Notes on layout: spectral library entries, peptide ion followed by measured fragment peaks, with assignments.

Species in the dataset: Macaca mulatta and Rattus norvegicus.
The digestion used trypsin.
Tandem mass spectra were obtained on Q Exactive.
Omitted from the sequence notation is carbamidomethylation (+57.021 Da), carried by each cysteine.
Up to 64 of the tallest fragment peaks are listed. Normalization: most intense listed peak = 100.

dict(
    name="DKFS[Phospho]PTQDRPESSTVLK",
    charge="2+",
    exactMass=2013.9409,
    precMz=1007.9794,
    mz=np.array([147.112,175.118,201.086,204.086,226.118,238.118,241.081,242.185,244.129,245.112,259.091,260.195,272.170,296.123,312.048,330.057,359.263,373.185,391.195,414.232,428.035,460.217,460.315,547.341,634.375,646.353,729.377,763.888,764.390,771.347,811.370,815.398,820.380,829.388,829.892,837.433,860.476,877.424,878.382,885.941,886.434,894.939,901.485,901.972,915.468,934.917,941.464,949.982,950.480,958.986,967.986,968.497,998.966,999.476,1016.568,1102.446,1131.592,1439.733,1457.758,1503.597,1526.770,1527.771,1544.787,1657.778]),
    height=np.array([10,4,2,5,8,2,4,2,4,4,2,10,6,2,4,7,2,7,5,2,2,14,2,2,5,2,5,2,2,2,2,2,6,7,9,10,4,2,2,10,13,6,11,10,4,4,4,13,20,100,4,7,4,6,12,4,5,4,15,5,4,5,2,4]),
    assignment=["y1+","","","","b2-H2O+","","","y2-H2O+","b2+","","","y2+","","","","","y3+","b3-H2O+","b3+","","","b4-H3PO4+","y4+","y5+","y6+","","y13++","y14-H3PO4++","y14-H3PO4++ isotope","","","","","b15-H3PO4++","b15-H3PO4++ isotope","y15-H3PO4++","y8+","y15-H2O++","b15++","b16-H3PO4++","","","y16-H3PO4++","","","b16++","y16-H2O++","","y16++","p-H3PO4++","","","p-H2O++","p-NH3++","y9+","","y10+","y13-H2O+","y13+","","y14-H3PO4+","y14-H3PO4+ isotope","","b15-H3PO4+"]
)
Assignment confidence: 0.99

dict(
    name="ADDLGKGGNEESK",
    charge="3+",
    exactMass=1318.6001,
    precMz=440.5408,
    mz=np.array([97.029,97.494,102.055,110.071,112.051,115.087,129.102,130.086,136.062,141.066,141.102,147.113,157.097,159.076,169.097,171.113,175.119,185.092,186.123,187.071,201.123,203.064,203.103,216.134,229.117,231.061,231.098,234.145,265.058,272.172,273.175,279.696,299.171,302.099,332.193,342.196,345.176,351.166,359.203,363.185,368.141,369.179,396.685,424.709,428.223,453.219,509.763,515.256,528.312,558.768,565.282,567.276,597.326,624.788,636.320,663.287,672.294,680.265,681.267,702.305,720.314,848.407,905.423,906.440]),
    height=np.array([3,7,5,18,24,10,100,10,9,60,3,14,3,43,4,9,9,12,37,39,31,3,8,10,4,4,9,42,3,9,22,3,9,19,5,42,9,3,12,3,3,4,9,11,4,22,18,3,13,3,4,20,4,14,5,4,3,4,4,3,83,4,25,7]),
    assignment=["","","imm. E","","","","y1-H2O+","y1-NH3+","","","","y1+","","a2+","","internal LG","","","internal GK","b2+","internal DL-CO","internal DD-CO","","y2-H2O+","internal DL","internal DD","","y2+","","","","","","b3+","","","y3-H2O+","","","y3+","","","","y8++","","y9++","y10++","","","y11-NH3++","","y11++","","y12++","","y6+","","","","y7-H2O+","y7+","y8+","y9+",""]
)
Assignment confidence: 0.99